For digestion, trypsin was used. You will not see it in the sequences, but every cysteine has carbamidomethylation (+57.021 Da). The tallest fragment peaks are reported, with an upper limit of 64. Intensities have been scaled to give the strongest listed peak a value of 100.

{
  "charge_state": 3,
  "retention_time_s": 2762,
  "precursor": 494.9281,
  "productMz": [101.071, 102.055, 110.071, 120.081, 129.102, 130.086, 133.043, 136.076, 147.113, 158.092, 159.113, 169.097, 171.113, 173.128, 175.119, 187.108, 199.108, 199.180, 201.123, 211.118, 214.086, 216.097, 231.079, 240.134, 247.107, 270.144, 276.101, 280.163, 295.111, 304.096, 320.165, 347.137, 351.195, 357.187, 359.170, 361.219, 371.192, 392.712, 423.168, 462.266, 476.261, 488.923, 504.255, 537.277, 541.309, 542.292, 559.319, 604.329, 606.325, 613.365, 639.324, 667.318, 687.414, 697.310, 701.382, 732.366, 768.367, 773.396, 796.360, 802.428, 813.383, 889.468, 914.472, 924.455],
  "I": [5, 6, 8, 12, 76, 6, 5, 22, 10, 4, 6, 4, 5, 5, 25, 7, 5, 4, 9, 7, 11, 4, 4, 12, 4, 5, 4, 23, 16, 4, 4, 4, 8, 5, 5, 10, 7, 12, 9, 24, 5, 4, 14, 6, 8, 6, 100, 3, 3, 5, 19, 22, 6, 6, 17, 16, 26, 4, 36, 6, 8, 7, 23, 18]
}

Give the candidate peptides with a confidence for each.
AREFYEKPTSVR 0.99

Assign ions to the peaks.
y1 (175.12), y3 (361.22), y4 (462.27), y5 (559.32), y5^2+ (280.16), y6 (687.41), b3 (357.19), b4 (504.26), b5 (667.32), b6 (796.36), b7 (924.46), y1-NH3 (158.09), y5-H2O (541.31), y5-NH3 (542.29), b2-NH3 (211.12), a4 (476.26), a5 (639.32), a6 (768.37), prec-H2O^3+ (488.92), int(SV-CO) (159.11), int(SV-H2O) (169.10), int(PT-CO) (171.11), int(SV) (187.11), int(PT) (199.11), imm E (102.06), imm F (120.08), imm Y (136.08)